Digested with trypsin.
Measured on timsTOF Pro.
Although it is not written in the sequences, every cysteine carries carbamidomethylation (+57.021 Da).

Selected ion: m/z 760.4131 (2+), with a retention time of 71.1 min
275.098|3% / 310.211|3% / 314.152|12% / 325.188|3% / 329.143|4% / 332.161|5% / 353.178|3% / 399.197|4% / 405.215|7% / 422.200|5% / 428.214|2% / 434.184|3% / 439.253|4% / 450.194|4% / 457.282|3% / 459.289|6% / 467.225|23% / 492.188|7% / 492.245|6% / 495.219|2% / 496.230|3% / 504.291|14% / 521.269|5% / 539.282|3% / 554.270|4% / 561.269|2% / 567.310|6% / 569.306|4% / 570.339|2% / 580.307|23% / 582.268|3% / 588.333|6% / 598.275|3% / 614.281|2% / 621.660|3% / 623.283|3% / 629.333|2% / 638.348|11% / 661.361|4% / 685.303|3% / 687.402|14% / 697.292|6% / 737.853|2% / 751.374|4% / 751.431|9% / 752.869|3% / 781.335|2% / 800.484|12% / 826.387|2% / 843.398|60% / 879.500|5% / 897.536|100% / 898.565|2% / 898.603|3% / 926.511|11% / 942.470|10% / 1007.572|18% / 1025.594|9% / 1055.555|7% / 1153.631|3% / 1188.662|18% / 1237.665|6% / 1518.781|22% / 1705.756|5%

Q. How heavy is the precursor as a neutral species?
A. 1518.812 Da = 2 × (m/z − 1.00728).

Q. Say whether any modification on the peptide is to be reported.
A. No modification to report.

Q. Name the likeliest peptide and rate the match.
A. MSIYQPLVEQAIK - 99%

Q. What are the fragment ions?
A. 459.289: y4, 588.333: y5, 687.402: y6, 800.484: y7, 897.536: y8, 1025.594: y9, 1188.662: y10, 332.161: b3, 495.219: b4, 623.283: b5, 1007.572: y9-H2O, 504.291: y9-H2O 2+, 314.152: b3-H2O, 310.211: internal-PLV, 329.143: internal-EQA, 428.214: internal-VEQA, 439.253: internal-PLVE, 492.245: internal-SIYQ, 567.310: internal-PLVEQ, 638.348: internal-PLVEQA

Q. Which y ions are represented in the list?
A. y4, y5, y6, y7, y8, y9 and y10.

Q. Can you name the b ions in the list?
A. b3, b4 and b5.